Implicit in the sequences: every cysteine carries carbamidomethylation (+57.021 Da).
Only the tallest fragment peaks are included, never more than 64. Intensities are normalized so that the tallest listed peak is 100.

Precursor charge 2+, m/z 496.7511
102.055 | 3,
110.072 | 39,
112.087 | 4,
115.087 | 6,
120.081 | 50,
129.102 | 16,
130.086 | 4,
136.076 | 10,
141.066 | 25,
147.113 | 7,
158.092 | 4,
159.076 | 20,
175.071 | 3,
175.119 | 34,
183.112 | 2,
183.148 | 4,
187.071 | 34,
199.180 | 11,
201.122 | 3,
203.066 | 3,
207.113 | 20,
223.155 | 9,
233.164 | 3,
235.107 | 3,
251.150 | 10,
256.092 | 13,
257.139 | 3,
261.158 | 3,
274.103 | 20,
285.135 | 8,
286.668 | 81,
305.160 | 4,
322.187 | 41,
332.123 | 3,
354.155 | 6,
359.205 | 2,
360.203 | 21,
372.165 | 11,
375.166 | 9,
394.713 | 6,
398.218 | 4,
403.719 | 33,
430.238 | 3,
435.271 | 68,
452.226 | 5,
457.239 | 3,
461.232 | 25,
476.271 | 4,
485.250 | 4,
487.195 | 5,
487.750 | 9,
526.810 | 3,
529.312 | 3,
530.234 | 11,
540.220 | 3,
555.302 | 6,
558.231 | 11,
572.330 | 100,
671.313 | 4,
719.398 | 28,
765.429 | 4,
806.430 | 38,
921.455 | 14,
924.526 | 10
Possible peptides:
- ADSFHIFR, probability 0.99
Modified residues: none
Formula: C46H65N13O12
Calculated mass: 991.4876 Da
Matched intensity: 86%
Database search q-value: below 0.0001
Organism: Mus musculus
Precursor neutral mass: 991.488 Da
Peak assignments:
Imm-H	110.072
Imm-R-NH3	112.087
Imm-F	120.081
y_1-NH3+	158.092
a_2+	159.076
int DS-CO	175.071
y_1+	175.119
b_2+	187.071
int DS	203.066
int SF-CO	207.113
int HI-CO	223.155
int IF-CO	233.164
int SF	235.107
int HI	251.150
b_3-H2O+	256.092
int FH-CO	257.139
int IF	261.158
b_3+	274.103
int FH	285.135
y_4++	286.668
y_2-NH3+	305.160
y_2+	322.187
int SFH-H2O	354.155
y_5++	360.203
int SFH	372.165
y_6-H2O++	394.713
int FHI	398.218
y_6++	403.719
y_3+	435.271
y_7-H2O++	452.226
y_7++	461.232
int SFHI	485.250
int DSFH	487.195
parent-H2O++	487.750
a_5+	530.234
b_5-H2O+	540.220
y_4-NH3+	555.302
b_5+	558.231
y_4+	572.330
b_6+	671.313
y_5+	719.398
y_6+	806.430
y_7+	921.455

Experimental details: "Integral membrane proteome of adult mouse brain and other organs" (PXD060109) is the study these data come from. The specimen is from Mus musculus. Sample conditions: genotype: wild type; material: intestine; extract: integral membrane fraction (carbonate-extracted); time: adult. Proteolysis: trypsin.